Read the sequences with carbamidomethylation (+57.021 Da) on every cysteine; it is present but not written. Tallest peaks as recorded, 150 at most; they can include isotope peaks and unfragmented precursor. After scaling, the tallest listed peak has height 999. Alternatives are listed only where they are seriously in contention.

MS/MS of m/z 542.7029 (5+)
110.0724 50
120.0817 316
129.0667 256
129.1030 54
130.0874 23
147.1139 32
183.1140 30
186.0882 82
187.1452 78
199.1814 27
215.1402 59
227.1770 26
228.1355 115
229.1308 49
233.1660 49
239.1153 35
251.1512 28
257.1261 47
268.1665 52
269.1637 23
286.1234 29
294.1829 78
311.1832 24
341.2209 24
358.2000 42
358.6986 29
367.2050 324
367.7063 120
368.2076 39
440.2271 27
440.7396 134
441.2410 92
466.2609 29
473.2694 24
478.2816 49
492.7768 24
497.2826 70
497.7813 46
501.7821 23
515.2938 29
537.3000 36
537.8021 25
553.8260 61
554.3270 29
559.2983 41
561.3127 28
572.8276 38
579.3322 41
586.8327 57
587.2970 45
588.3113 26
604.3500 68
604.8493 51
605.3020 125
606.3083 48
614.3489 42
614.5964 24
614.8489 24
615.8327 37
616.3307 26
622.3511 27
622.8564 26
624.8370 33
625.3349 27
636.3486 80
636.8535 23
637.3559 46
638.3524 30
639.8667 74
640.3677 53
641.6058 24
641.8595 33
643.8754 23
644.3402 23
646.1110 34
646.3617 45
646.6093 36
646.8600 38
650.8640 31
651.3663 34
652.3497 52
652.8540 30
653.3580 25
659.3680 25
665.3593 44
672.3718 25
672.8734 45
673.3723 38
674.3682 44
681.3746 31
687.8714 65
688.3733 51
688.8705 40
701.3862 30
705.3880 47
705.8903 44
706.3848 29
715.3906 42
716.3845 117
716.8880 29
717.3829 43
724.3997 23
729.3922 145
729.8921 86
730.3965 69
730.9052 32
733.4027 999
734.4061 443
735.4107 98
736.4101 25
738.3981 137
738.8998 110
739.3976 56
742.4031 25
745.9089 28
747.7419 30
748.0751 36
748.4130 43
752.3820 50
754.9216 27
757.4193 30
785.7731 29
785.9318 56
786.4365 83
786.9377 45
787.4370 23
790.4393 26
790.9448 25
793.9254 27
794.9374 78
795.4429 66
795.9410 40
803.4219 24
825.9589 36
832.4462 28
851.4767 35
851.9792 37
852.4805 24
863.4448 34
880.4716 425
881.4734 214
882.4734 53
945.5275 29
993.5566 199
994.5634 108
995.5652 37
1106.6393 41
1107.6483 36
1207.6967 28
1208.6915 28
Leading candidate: GAGAVIHTHSKAAVMATLLFPGREFK
ID confidence: 99%
Chemical formula: C123H197N35O32S
Calculated monoisotopic mass: 2708.4585 Da
Intensity explained: 65%
Protein match: Methylthioribulose-1-phosphate dehydratase (APIP, Q96GX9)
Taxon: Homo sapiens
Observed mass: 2708.478 Da
Order not shown by the fragments: G1-A2, V5-I6, H7-K11, R23-E24
Identified fragments:
  110.0724 imm. H
  120.0817 imm. F
  129.0667 b2
  129.1030 y1-H2O
  130.0874 y1-NH3
  147.1139 y1
  186.0882 b3
  187.1452 internal-TL-CO
  199.1814 internal-LL-CO
  215.1402 internal-TL
  227.1770 internal-LL
  228.1355 internal-GAV
  229.1308 a4
  239.1153 b4-H2O
  251.1512 internal-IH
  257.1261 b4
  294.1829 y2
  311.1832 internal-PGR
  341.2209 internal-GAVI
  358.2000 y6-H2O(2+)
  358.6986 y6-H2O(2+) M+1
  367.2050 y6(2+)
  367.7063 y6(2+) M+1
  368.2076 y6(2+) M+2
  440.2271 internal-PGRE
  440.7396 y7(2+)
  441.2410 y7(2+) M+1
  497.2826 y8(2+)
  497.7813 y8(2+) M+1
  553.8260 y9(2+)
  554.3270 y9(2+) M+1
  561.3127 y4-H2O
  579.3322 y4
  587.2970 internal-PGREF
  604.3500 y10(2+)
  604.8493 y10(2+) M+1
  636.3486 y5
  637.3559 y5 M+1
  639.8667 y11(2+)
  640.3677 y11(2+) M+1
  641.8595 b14-H2O(2+)
  650.8640 b14(2+)
  651.3663 b14(2+) M+1
  705.3880 y12(2+)
  705.8903 y12(2+) M+1
  715.3906 y6-H2O
  716.3845 b15(2+)
  716.8880 b15(2+) M+1
  733.4027 y6
  734.4061 y6 M+1
  735.4107 y6 M+2
  736.4101 y6 M+3
  747.7419 y20(3+)
  748.0751 y20(3+) M+1
  748.4130 y20(3+) M+2
  754.9216 y13(2+)
  790.4393 y14(2+)
  790.9448 y14(2+) M+1
  825.9589 y15(2+)
  863.4448 y7-NH3
  880.4716 y7
  881.4734 y7 M+1
  882.4734 y7 M+2
  993.5566 y8
  994.5634 y8 M+1
  995.5652 y8 M+2
  1106.6393 y9
  1107.6483 y9 M+1
  1207.6967 y10
  1208.6915 y10 M+1

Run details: The sample was prepared from Homo sapiens. The digest was prepared with trypsin. The technique used to fragment the peptides was HCD.